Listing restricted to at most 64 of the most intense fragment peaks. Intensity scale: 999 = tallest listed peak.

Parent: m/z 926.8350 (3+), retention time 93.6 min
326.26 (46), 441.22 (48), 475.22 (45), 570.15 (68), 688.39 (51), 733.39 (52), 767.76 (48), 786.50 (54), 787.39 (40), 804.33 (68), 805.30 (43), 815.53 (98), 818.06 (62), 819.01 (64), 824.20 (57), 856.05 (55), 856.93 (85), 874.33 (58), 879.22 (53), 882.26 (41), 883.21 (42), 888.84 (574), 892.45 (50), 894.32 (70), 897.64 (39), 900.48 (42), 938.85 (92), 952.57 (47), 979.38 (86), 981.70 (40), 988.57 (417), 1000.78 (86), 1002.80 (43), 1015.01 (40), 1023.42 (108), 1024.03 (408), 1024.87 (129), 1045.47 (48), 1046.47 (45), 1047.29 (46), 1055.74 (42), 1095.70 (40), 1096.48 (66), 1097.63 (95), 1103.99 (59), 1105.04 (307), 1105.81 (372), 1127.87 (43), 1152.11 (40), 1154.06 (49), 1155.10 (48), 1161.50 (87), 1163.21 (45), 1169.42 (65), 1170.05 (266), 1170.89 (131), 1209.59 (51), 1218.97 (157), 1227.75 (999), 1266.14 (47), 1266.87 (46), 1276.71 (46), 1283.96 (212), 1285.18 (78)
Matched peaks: 475.22 y4; 815.53 y7 +KLV; 1000.78 y9 +GK; 1276.71 y11 +FE; 824.20 y14(2+) +LKE; 938.85 y16(2+) +TQ; 988.57 y17(2+) +V; 1024.03 y18(2+) +A; 1105.04 y19(2+) +Y; 1170.05 y20(2+) +E; 1283.96 y22(2+) +ID; 888.84 y23(3+) +P; 326.26 b3 +DPI; 441.22 b4 +D; 570.15 b5 +E; 733.39 b6 +Y; 804.33 b7 +A; 1209.59 b21(2+); 1266.14 b22(2+) +I; 1218.97 y21-17(2+); 979.38 y17-18(2+) or y17-17(2+); 805.30 b7 13C
Matches:
- DPIDEYAVTQLKEFEGKKLVNITK (99%)
Modifications: none; Theoretical neutral mass: 2777.4851 Da; Mass error: -0.7 ppm; Species: Schizosaccharomyces pombe; Measured neutral mass: 2777.483 Da; Residues the ladder does not order: T9-Q10, L11-E13, F14-E15, G16-K17, K18-V20, T23-K24

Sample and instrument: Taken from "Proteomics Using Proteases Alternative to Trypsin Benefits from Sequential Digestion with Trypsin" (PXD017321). Sample origin: Schizosaccharomyces pombe OY26. Conditions of this sample: strain: oy26; material: whole cell lysate; extract: in-gel digest with AspN. Cleavage enzyme: Asp-N. Recorded with CID fragmentation (instrument: LTQ Orbitrap Elite). Fragment tolerance: 0.5 m/z.